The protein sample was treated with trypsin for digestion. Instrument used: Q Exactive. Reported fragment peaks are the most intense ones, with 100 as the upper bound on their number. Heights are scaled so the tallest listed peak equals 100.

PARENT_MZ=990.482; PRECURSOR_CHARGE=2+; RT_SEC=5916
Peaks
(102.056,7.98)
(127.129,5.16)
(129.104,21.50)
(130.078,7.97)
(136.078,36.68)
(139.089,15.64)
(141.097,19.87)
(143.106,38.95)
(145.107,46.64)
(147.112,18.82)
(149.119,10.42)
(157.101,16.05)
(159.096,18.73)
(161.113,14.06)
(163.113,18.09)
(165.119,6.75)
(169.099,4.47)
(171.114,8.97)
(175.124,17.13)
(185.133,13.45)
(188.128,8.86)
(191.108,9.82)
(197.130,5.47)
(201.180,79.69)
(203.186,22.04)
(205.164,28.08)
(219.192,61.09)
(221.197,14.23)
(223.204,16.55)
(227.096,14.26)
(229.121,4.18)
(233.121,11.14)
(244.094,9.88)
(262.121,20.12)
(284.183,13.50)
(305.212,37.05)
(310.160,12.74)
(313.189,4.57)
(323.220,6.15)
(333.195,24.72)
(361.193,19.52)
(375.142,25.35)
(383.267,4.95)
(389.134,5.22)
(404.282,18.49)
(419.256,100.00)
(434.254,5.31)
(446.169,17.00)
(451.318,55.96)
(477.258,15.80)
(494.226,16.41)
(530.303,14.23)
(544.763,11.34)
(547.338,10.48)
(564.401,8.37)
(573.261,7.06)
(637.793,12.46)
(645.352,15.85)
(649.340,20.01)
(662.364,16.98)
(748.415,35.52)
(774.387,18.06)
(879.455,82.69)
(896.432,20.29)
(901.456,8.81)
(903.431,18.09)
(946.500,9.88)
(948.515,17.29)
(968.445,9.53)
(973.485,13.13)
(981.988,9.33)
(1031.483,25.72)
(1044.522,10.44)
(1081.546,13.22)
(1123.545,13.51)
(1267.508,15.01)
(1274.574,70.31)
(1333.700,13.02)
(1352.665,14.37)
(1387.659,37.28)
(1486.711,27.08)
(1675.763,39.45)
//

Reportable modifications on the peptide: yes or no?
Yes, record an iTRAQ 8-plex tag on the N-terminus.

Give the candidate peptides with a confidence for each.
[iTRAQ8plex]-NPEEEQGGEIVFGGVD (prob. 0.99)

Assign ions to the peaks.
102.056 imm. E | 305.212 whole tag | 419.256 b1 | 494.226 y5 | 645.352 b3 | 774.387 b4 | 903.431 b5 | 1031.483 b6 | 1274.574 b9 | 1387.659 b10 | 1486.711 b11

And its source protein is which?
Putative phytepsin (Lalb_Chr18g0056551, A0A6A4P4W8, Lupinus albus), residues 235 to 250.

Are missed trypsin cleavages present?
It has none.